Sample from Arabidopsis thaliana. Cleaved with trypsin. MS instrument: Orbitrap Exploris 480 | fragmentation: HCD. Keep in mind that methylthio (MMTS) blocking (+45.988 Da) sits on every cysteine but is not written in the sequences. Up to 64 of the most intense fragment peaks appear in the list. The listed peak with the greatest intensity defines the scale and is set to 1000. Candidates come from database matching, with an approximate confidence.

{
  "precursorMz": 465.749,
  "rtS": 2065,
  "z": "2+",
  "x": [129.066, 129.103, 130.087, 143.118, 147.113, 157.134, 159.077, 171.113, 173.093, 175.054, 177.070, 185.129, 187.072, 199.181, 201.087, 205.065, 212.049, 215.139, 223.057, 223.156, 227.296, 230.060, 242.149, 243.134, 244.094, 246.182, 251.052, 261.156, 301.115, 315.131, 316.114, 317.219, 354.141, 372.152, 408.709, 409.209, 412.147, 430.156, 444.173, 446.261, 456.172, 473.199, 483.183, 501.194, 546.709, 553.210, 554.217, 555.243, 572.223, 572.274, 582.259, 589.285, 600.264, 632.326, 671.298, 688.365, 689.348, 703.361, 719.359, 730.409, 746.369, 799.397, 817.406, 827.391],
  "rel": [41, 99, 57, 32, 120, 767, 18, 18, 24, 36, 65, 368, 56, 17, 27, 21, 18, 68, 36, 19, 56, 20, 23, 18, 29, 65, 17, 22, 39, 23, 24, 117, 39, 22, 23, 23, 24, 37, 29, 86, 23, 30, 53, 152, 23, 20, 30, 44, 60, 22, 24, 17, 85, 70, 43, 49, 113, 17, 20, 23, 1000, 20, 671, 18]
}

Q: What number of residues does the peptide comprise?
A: 10 residues in total.

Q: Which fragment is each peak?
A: internal AG 129.066; y1-H2O+ 129.103; y1-NH3+ 130.087; internal AV-CO 143.118; y1+ 147.113; a2+ 157.134; internal GE-CO 159.077; internal AV 171.113; internal EA-CO 173.093; b2+ 185.129; internal GE 187.072; internal EA 201.087; b3+ 242.149; internal GGE 244.094; y2+ 246.182; internal GGGE 301.115; internal GEE 316.114; y3+ 317.219; y9++ 409.209; y4+ 446.261; y6+ 632.326; y7+ 689.348; y8+ 746.369; y9-H2O+ 799.397; y9+ 817.406

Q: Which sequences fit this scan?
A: LAGGGEEAVK
Confidence: very high